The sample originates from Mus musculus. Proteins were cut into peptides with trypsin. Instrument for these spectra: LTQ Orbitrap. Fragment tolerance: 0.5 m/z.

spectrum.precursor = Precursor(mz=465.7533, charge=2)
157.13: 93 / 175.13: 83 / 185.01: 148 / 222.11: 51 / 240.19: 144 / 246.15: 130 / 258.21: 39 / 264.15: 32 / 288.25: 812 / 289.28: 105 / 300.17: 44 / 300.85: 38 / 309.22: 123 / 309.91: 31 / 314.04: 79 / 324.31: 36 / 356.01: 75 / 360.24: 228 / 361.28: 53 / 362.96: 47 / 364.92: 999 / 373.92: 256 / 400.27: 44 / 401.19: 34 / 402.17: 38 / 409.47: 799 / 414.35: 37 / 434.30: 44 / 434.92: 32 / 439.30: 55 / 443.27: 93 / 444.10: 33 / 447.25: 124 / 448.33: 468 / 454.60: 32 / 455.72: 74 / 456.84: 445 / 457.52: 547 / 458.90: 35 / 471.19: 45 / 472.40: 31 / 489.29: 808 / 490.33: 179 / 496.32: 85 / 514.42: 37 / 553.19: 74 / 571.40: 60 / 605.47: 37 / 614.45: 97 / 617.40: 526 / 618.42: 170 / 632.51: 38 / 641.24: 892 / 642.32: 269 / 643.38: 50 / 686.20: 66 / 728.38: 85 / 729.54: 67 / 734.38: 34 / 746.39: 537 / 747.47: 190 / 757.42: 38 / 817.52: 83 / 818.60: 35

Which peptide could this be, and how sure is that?
LAEKENAR, probability 0.99

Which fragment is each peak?
mz,ion
157.13,a2 or y1-H2O
175.13,y1
185.01,b2
246.15,y2
309.22,y5²⁺
360.24,y3
361.28,y3 M+1
373.92,y6²⁺
409.47,y7²⁺
456.84,prec-H2O²⁺
471.19,y4-H2O
489.29,y4
490.33,y4 M+1
571.40,b5
617.40,y5
618.42,y5 M+1
728.38,y6-H2O or a7
746.39,y6
747.47,y6 M+1
817.52,y7
818.60,y7 M+1

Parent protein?
Glucose 1,6-bisphosphate synthase (Pgm2l1, Q8CAA7), residues 319 to 326.

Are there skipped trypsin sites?
Missed cleavages: 1; C-terminal to K4.

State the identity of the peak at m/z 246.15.
The signal at m/z 246.15 is annotated y2: the last 2 residues (AR), charge 1+.